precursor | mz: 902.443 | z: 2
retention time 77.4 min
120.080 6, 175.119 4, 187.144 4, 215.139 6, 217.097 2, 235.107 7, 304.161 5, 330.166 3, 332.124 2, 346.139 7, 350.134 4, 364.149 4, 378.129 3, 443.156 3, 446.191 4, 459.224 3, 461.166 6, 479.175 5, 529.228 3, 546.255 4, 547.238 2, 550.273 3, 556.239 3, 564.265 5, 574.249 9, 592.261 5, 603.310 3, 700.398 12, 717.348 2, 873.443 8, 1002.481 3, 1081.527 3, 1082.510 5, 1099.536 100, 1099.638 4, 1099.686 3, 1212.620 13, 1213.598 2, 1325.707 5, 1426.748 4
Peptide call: DN(deam)FTLIPEGVNGIEER, near certain
Monoisotopic mass: 1802.8687 Da
Matched intensity: 79%
Bonds covered: 10 of 15
Organism: Homo sapiens
Measured neutral mass: 1802.871 Da
Order taken from the database: D1-F3, G9-V10, G12-E14
Assignments:
* 120.080 = imm. F
* 175.119 = y(1)
* 187.144 = internal-TL-CO
* 215.139 = internal-TL
* 304.161 = y(2)
* 346.139 = internal-N(deam)FT-H2O
* 350.134 = a(3)
* 364.149 = internal-N(deam)FT
* 378.129 = b(3)
* 461.166 = b(4)-H2O
* 479.175 = b(4)
* 550.273 = y(10)(2+)
* 564.265 = a(5)
* 574.249 = b(5)-H2O
* 592.261 = b(5)
* 603.310 = y(5)
* 717.348 = y(6)
* 873.443 = y(8)
* 1002.481 = y(9)
* 1081.527 = y(10)-H2O
* 1082.510 = y(10)-NH3
* 1099.536 = y(10)
* 1212.620 = y(11)
* 1325.707 = y(12)
* 1426.748 = y(13)

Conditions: The biological source of the sample is Homo sapiens. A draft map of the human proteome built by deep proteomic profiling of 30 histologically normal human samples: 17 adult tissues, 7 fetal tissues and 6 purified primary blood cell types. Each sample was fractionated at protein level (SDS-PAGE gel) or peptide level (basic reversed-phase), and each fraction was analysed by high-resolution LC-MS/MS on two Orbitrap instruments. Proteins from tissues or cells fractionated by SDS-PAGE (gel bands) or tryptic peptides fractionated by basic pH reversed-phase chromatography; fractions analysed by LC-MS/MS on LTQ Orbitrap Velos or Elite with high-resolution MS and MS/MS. Recorded for this sample: clinical group: histologically normal; time: adult; material: retina; extract: basic reversed-phase peptide fractionation; method: basic reversed-phase fractionation, LTQ Orbitrap Elite; fraction: 04. The proteins were cleaved with trypsin. Fragmentation | HCD.